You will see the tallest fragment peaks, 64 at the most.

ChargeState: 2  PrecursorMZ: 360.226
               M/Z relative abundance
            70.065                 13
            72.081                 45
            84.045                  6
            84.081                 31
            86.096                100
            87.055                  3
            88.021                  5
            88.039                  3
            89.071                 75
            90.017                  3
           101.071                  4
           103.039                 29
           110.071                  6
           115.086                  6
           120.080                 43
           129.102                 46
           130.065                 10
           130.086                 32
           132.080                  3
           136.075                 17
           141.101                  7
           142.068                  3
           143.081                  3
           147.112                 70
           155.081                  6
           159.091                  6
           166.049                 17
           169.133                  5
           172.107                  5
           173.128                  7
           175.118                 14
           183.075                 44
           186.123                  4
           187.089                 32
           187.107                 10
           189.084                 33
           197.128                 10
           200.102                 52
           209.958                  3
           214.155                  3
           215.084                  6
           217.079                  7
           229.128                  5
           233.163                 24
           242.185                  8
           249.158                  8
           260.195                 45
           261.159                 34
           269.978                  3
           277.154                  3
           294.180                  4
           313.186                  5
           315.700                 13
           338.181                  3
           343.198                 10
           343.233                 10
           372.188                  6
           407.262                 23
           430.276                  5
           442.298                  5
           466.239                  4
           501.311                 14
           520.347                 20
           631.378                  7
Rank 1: GLAAFLK 0.45; else AAAVFIK 0.15
Observed mass: 718.437 Da
Annotation (top candidate):
* 86.10 = Imm-L/I
* 147.11 = y1
* 129.10 = y1-H2O
* 260.20 = y2
* 120.08 = Imm-F
* 130.09 = y1-NH3
* 84.08 = Imm-K-NH3
* 407.26 = y3
* 242.19 = y2-H2O
* 313.19 = b4
* 214.16 = a3

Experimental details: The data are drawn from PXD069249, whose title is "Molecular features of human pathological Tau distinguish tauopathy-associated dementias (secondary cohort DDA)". The sample was sourced from Homo sapiens. Recorded for this sample: material: brain tissue, Brodmann area 39; extract: sarkosyl-insoluble fraction; clinical group: progressive supranuclear palsy. Protease used: trypsin. Instrument: Q Exactive HF, HCD.